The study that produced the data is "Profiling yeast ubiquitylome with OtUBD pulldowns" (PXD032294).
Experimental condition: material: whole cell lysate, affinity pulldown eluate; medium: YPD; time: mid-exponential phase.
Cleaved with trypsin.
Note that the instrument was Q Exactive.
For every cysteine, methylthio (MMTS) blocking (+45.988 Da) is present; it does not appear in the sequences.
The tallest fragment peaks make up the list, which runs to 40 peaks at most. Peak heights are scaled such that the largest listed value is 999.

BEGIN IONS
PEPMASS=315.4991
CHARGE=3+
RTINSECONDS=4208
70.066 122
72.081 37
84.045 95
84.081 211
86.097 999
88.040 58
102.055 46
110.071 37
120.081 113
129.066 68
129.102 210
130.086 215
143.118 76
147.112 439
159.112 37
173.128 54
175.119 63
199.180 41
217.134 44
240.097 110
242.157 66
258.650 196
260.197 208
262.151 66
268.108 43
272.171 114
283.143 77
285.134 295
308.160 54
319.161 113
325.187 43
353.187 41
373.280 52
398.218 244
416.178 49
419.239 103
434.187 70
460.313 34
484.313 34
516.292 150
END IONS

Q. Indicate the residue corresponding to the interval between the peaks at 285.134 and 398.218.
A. Between the peaks lies a gap of 113.084, matching leucine or isoleucine (L/I), for which the residue mass is 113.084.

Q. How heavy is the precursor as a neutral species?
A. M = (m/z − 1.00728) × 3 = 943.475 Da.

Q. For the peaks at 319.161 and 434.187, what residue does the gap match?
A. The residue mass of aspartate (D) is 115.027, which matches the gap of 115.026.

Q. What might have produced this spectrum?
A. FHLLDGDK 0.99

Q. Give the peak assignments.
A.
84.081  Imm-K-NH3
86.097  Imm-L/I
88.040  Imm-D
110.071  Imm-H
120.081  Imm-F
129.102  y1-H2O
130.086  y1-NH3
147.112  y1
285.134  b2
319.161  y3
398.218  b3
416.178  y4-H2O
434.187  y4

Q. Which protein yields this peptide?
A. Phosphoacetylglucosamine mutase (PCM1, P38628), residues 315 to 322.